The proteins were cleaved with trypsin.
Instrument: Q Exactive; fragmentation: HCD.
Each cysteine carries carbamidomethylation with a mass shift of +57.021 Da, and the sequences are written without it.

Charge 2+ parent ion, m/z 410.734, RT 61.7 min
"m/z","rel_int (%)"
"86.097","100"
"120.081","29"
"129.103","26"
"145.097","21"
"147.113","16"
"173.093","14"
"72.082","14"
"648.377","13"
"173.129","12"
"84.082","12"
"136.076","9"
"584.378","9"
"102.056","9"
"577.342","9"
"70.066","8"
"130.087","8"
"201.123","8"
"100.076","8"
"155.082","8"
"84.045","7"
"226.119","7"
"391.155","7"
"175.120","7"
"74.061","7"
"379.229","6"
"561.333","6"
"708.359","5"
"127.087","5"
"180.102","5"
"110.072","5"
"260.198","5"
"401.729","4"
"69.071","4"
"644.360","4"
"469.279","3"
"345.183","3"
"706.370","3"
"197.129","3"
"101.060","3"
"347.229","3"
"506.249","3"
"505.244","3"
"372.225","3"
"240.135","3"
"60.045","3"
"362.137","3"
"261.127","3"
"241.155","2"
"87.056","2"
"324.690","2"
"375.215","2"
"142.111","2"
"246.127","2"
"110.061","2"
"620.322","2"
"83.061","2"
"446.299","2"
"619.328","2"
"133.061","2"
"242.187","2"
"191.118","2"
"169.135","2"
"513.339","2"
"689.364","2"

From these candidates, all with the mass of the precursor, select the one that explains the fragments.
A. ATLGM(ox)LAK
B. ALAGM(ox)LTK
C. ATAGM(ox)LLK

Choose C, ATAGM(ox)LLK. Matched b and y ions stand at 5 for A, 2 for B and 7 for C.

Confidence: near certain
Ions assigned:
- imm(T), 74.061
- imm(K-17), 84.082
- imm(L/I), 86.097
- y1-18, 129.103
- y1-17, 130.087
- a2, 145.097
- y1, 147.113
- b2-18, 155.082
- b2, 173.093
- b3-18, 226.119
- y2-18, 242.187
- y2, 260.198
- int. M(ox)L, 261.127
- y6(2+), 324.690
- y7(2+), 375.215
- parent-18(2+), 401.729
- y5-64, 513.339
- y5, 577.342
- y6-64, 584.378
- y6, 648.377